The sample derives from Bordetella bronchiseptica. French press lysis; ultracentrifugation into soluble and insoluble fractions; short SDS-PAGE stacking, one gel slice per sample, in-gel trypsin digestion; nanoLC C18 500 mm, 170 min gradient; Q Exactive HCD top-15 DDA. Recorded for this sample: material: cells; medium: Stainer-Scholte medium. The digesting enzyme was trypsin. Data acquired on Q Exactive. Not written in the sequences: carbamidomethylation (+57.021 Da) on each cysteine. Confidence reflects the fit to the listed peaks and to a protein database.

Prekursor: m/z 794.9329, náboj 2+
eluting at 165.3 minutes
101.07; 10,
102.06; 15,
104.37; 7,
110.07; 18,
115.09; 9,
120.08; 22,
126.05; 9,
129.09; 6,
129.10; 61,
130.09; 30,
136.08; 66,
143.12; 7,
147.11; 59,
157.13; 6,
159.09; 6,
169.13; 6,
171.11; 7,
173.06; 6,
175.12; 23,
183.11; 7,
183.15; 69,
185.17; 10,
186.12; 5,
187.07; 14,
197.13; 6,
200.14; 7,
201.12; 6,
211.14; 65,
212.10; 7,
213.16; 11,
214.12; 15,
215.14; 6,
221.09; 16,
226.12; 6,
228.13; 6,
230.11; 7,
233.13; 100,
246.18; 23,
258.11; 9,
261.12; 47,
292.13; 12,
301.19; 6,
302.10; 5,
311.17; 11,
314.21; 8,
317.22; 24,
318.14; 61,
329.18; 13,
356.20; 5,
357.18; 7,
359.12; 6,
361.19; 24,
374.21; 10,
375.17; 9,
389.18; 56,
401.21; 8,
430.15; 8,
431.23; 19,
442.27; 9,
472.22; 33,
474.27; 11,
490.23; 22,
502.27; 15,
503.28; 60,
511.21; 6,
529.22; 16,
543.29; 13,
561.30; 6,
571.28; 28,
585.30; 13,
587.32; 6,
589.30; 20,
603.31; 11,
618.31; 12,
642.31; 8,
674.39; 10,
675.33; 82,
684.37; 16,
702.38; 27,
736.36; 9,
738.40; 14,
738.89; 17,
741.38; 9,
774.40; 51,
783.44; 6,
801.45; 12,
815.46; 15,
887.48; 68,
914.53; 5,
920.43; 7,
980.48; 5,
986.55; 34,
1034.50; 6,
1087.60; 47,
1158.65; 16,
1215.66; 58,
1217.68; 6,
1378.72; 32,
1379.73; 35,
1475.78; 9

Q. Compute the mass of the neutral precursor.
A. The value is 1587.851 Da, the product of (m/z − 1.00728) and 2.

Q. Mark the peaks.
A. [(147.11, "y1"), (246.18, "y2"), (317.22, "y3"), (503.28, "y5"), (618.31, "y6"), (675.33, "y7"), (774.40, "y8"), (887.48, "y9"), (986.55, "y10"), (1087.60, "y11"), (1158.65, "y12"), (1215.66, "y13"), (1378.72, "y14"), (1475.78, "y15"), (738.40, "y15 2+"), (211.14, "b2"), (374.21, "b3"), (431.23, "b4"), (502.27, "b5"), (603.31, "b6"), (702.38, "b7"), (815.46, "b8"), (914.53, "b9"), (129.10, "y1-H2O"), (130.09, "y1-NH3"), (356.20, "b3-H2O"), (585.30, "b6-H2O"), (684.37, "b7-H2O"), (183.15, "a2"), (474.27, "a5"), (674.39, "a7"), (143.12, "int AV-CO"), (171.11, "int AV"), (173.06, "int GD"), (183.11, "int TV-H2O"), (185.17, "int VL-CO"), (187.07, "int GE"), (201.12, "int TV"), (212.10, "int GAT-H2O"), (213.16, "int VL"), (221.09, "int YG"), (230.11, "int GAT"), (233.13, "int PY-CO"), (258.11, "int GEA"), (261.12, "int PY"), (292.13, "int YGA"), (302.10, "int DGE"), (314.21, "int TVL"), (318.14, "int PYG"), (329.18, "int GATV"), (357.18, "int GEAV"), (359.12, "int GDGE"), (389.18, "int PYGA"), (490.23, "int PYGAT"), (589.30, "int PYGATV"), (102.06, "Imm-E"), (136.08, "Imm-Y"), (1379.73, "y14 isotope")]

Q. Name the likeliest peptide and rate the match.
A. IPYGATVLVGDGEAVK
Confidence in the match: 99%